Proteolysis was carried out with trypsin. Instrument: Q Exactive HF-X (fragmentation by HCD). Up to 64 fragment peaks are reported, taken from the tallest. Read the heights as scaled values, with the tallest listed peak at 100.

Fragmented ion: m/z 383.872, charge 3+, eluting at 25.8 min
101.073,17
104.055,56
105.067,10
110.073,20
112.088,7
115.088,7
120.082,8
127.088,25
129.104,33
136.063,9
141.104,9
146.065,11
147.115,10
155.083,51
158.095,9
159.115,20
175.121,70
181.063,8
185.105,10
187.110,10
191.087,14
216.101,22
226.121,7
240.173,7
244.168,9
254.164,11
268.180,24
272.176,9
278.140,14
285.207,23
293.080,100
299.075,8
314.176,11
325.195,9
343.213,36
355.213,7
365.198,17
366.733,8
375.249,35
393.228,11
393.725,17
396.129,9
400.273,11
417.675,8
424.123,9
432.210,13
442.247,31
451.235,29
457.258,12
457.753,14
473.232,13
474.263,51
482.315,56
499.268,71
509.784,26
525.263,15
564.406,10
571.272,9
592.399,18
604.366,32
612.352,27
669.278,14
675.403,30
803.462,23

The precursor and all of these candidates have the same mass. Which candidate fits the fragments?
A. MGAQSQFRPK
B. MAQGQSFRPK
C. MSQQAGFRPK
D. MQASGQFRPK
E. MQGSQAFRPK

Answer: C (MSQQAGFRPK). The b and y ion matches total 5 for A, 5 for B, 7 for C, 5 for D and 4 for E.

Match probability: 99%
Ions assigned: 101.073 imm(Q), 104.055 imm(M), 112.088 imm(R-NH3), 120.082 imm(F), 129.104 y(1)-H2O, 147.115 y(1), 191.087 a(2), 244.168 y(2), 393.725 y(7)-NH3²⁺, 400.273 y(3), 457.753 y(8)-NH3²⁺, 509.784 y(9)²⁺, 604.366 y(5), 675.403 y(6), 803.462 y(7)